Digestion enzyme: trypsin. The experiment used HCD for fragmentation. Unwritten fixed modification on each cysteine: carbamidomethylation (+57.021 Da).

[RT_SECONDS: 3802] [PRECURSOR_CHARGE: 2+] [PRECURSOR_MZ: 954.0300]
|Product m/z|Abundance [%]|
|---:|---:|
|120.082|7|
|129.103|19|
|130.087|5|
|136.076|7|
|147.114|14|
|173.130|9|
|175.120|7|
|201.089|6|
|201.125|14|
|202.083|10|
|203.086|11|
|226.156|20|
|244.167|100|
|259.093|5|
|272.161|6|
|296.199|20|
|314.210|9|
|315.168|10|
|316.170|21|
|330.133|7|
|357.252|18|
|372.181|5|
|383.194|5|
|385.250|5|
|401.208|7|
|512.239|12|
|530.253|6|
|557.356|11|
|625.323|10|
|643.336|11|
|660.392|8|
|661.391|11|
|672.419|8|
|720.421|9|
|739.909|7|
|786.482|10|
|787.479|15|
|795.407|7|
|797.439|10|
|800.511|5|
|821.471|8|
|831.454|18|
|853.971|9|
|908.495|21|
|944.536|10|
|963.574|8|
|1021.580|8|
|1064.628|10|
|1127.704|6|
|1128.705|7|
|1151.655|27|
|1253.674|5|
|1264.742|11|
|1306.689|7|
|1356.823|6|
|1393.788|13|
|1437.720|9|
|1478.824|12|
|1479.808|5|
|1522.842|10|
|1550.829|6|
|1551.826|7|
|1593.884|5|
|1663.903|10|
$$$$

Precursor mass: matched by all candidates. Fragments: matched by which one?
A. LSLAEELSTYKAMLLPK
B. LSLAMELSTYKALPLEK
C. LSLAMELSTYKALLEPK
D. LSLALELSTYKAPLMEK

Answer: A, LSLAEELSTYKAMLLPK. For the b and y ions, the match counts are 22 for A, 8 for B, 10 for C and 8 for D.

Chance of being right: 90%
Assignments: y(1)+ (147.114), y(2)+ (244.167), y(3)+ (357.252), y(6)+ (672.419), y(7)+ (800.511), y(8)+ (963.574), y(9)+ (1064.628), y(10)+ (1151.655), y(11)+ (1264.742), y(12)+ (1393.788), y(13)+ (1522.842), y(14)+ (1593.884), y(14)++ (797.439), y(15)++ (853.971), b(2)+ (201.125), b(3)+ (314.210), b(4)+ (385.250), b(6)+ (643.336), b(12)+ (1306.689), b(13)+ (1437.720), b(14)+ (1550.829), b(15)+ (1663.903), y(1)-H2O+ (129.103), y(1)-NH3+ (130.087), y(2)-H2O+ (226.156), b(3)-H2O+ (296.199), b(6)-H2O+ (625.323), a(2)+ (173.130), int. AE (201.089), int. AM (203.086), int. EE (259.093), int. SLA (272.161), int. AML (316.170), int. AEE (330.133), int. EEL (372.181), int. SLAE (401.208), immonium Y (136.076), b(14)+ iso1 (1551.826)